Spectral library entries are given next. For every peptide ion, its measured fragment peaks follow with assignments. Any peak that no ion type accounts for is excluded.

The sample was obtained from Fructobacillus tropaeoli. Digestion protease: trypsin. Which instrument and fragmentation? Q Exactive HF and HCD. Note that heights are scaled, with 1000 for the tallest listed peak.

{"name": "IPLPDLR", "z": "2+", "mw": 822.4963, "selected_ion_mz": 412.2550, "mz": [70.066, 86.097, 112.087, 158.092, 175.119, 183.149, 201.123, 211.144, 213.086, 229.118, 250.645, 271.177, 288.203, 324.228, 326.170, 355.713, 403.229, 423.223, 483.255, 500.282, 613.366, 710.418], "y": [569, 1000, 11, 19, 95, 672, 51, 362, 17, 50, 34, 22, 688, 17, 15, 30, 24, 18, 29, 474, 89, 91], "ion": ["imm(P)", "imm(L/I)", "imm(R-NH3)", "y1-NH3", "y1", "a2", "internal-DL-CO", "b2", "internal-PD", "internal-DL", "y4++", "y2-NH3", "y2", "b3", "internal-LPD", "y6++", "y3", "internal-PLPD", "y4-NH3", "y4", "y5", "y6"]}
Probability: 99%

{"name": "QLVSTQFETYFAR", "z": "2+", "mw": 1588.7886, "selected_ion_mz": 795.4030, "mz": [72.081, 74.060, 84.045, 86.097, 101.071, 120.081, 136.075, 169.097, 175.119, 187.108, 214.155, 224.139, 225.122, 242.150, 246.155, 323.206, 324.189, 341.219, 393.221, 410.238, 411.225, 556.284, 657.325, 786.381], "y": [1000, 104, 118, 192, 210, 406, 195, 55, 147, 46, 737, 326, 106, 519, 99, 141, 193, 242, 134, 35, 61, 66, 103, 87], "ion": ["imm(V)", "imm(T)", "imm(E-H2O)", "imm(L/I)", "a1", "imm(F)", "imm(Y)", "internal-VS-H2O", "y1", "internal-VS", "a2", "b2-H2O", "b2-NH3", "b2", "y2", "b3-H2O", "b3-NH3", "b3", "y3", "b4-H2O", "b4-NH3", "y4", "y5", "y6"]}
Probability: 99%

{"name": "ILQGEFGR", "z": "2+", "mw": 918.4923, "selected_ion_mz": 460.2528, "mz": [84.045, 86.097, 101.071, 102.055, 120.081, 175.118, 186.088, 199.180, 227.175, 232.140, 242.150, 338.163, 379.208, 565.272, 675.320, 676.306, 693.330, 806.410], "y": [74, 1000, 100, 40, 607, 33, 18, 211, 47, 42, 22, 15, 50, 103, 19, 32, 90, 14], "ion": ["imm(E-H2O)", "imm(L/I)", "imm(Q)", "imm(E)", "imm(F)", "y1", "internal-QG", "a2", "b2", "y2", "internal-LQ", "y6-H2O++", "y3", "y5", "y6-H2O", "y6-NH3", "y6", "y7"]}
Probability: 99%

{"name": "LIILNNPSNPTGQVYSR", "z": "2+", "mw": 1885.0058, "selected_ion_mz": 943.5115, "mz": [70.066, 72.081, 86.097, 87.056, 101.071, 175.119, 199.180, 227.175, 228.134, 229.093, 262.151, 281.124, 299.135, 340.259, 341.219, 342.178, 425.214, 425.349, 453.343, 454.300, 455.261, 524.284, 550.359, 567.385, 664.406, 681.426, 709.365, 907.455], "y": [120, 46, 697, 50, 23, 88, 461, 1000, 80, 60, 114, 35, 37, 508, 147, 111, 177, 36, 49, 56, 78, 64, 37, 29, 47, 45, 40, 44], "ion": ["imm(P)", "imm(V)", "imm(L/I)", "imm(N)", "imm(Q)", "y1", "a2", "b2", "internal-LN", "internal-NN", "y2", "internal-NPS-H2O", "internal-NPS", "b3", "internal-ILN", "internal-LNN", "y3", "a4", "b4", "internal-IILN", "internal-ILNN", "y4", "b5-NH3", "b5", "b6-NH3", "b6", "y6", "y8"]}
Probability: 99%